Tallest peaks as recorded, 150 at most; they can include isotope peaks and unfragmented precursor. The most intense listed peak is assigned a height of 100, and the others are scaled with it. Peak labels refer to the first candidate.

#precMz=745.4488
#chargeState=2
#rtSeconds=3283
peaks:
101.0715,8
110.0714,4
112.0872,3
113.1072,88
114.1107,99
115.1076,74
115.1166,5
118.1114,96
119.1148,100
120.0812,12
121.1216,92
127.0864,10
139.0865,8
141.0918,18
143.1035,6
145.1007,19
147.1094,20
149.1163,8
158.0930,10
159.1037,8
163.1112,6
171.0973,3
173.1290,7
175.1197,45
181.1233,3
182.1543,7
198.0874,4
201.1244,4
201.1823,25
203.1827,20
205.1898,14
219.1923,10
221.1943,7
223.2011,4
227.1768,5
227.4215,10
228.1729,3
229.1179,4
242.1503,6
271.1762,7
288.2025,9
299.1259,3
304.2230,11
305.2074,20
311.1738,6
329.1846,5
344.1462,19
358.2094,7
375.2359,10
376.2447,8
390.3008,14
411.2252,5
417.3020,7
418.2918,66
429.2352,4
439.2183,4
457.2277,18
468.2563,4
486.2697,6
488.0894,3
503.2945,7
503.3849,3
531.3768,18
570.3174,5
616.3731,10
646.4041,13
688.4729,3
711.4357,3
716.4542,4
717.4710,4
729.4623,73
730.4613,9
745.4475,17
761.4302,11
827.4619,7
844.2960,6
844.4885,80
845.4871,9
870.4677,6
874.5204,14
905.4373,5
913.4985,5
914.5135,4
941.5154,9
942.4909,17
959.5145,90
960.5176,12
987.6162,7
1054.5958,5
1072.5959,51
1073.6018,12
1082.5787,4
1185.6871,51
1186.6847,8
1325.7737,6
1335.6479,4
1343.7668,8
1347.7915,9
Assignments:
175.12,y1 +R
288.20,y2 +L
375.24,y3 +S
503.29,y4 +Q
616.37,y5 +L
729.46,y6 +L
844.49,y7 +D
959.51,y8 +N(+0.98)
1072.60,y9 +I
418.29,b1 +(+304.21)-I
531.38,b2 +I
646.40,b3 +N(+0.98)
761.43,b4 +D
874.52,b5 +L
987.62,b6 +L
158.09,y1-NH3
271.18,y2-NH3
358.21,y3-NH3
486.27,y4-NH3
827.46,y7-NH3
941.52,y8-H2O
942.49,y8-NH3
1054.60,y9-H2O
1185.69,b8-NH3
390.30,a1
503.38,a2
745.45,parent++
173.13,internal SL-CO
201.12,internal SL
227.18,internal LL
229.12,internal IN(+0.98)
242.15,internal LQ
344.15,internal IN(+0.98)D
457.23,internal IN(+0.98)DL
101.07,immonium Q
112.09,immonium R-NH3
113.11,reporter ion
114.11,reporter ion
115.11,reporter ion
115.12,reporter ion
118.11,reporter ion
119.11,reporter ion
121.12,reporter ion
730.46,y6 13C
845.49,y7 13C
960.52,y8 13C
1073.60,y9 13C
1186.68,b8-NH3 13C
Candidates, best first:
1. (+304.21)-IIN(+0.98)DLLQSLR [0.99]
Mods: an iTRAQ 8-plex tag on the N-terminus and deamidation on N3; Elemental formula: C59[13C]7H116N17[15N]O20; Intensity explained: 77%

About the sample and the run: The sample is from Capra hircus. Experimental condition: strain: Anhui white goat; material: ovary; itraq mix: prepubertal and pubertal ovaries. Proteolytic enzyme: trypsin. The instrument was Q Exactive HF.